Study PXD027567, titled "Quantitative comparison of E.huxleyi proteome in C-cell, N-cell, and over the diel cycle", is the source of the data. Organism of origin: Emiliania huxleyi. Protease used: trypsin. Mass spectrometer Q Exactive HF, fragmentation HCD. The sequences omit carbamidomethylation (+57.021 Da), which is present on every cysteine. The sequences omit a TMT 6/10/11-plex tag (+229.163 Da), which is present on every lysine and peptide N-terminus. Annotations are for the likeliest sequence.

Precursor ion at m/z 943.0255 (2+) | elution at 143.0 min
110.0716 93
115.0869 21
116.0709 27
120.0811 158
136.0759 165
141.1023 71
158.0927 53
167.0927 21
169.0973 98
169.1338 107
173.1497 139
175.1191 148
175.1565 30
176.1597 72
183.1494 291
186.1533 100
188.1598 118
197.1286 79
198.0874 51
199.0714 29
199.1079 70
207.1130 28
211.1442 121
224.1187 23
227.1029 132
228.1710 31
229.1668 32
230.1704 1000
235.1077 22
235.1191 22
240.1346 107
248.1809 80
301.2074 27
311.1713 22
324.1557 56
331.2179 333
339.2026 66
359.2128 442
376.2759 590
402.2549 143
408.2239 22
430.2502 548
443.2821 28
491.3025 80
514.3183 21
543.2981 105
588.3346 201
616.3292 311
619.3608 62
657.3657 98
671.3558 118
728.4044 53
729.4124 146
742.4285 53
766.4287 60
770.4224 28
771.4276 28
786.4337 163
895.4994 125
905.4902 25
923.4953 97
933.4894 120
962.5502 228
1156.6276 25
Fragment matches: {"y1 +K": 376.2759, "y2 +D": 491.3025, "y3 +Q": 619.3608, "y4 +F": 766.4287, "y6 +PV": 962.5502, "y8 +GH": 1156.6276, "y10^2+ +WL": 728.4044, "b1 +E": 359.2128, "b2 +A": 430.2502, "b3 +W": 616.3292, "b4 +L": 729.4124, "b5 +G": 786.4337, "b6 +H": 923.4953, "b6-18": 905.4902, "a1": 331.2179, "a2": 402.2549, "a3": 588.3346, "a6": 895.4994, "internal PV-28": 169.1338, "internal PV": 197.1286, "internal HP": 235.1191, "imm H": 110.0716, "imm F": 120.0811, "intact tag": 230.1704}
Sequence: EAWLGHPVFQDK
Posterior probability: 99%
Elemental formula: C83[13C]8H135N19[15N]2O22
Calculated mass: 1884.0300 Da
Mass error: +3.4 ppm
Share of listed intensity explained: 64%
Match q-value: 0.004
Protein match: Photosystem II CP47 reaction center protein (psbB, Q4G3C5)
Species: Emiliania huxleyi
Specificity: one end was not made by the enzyme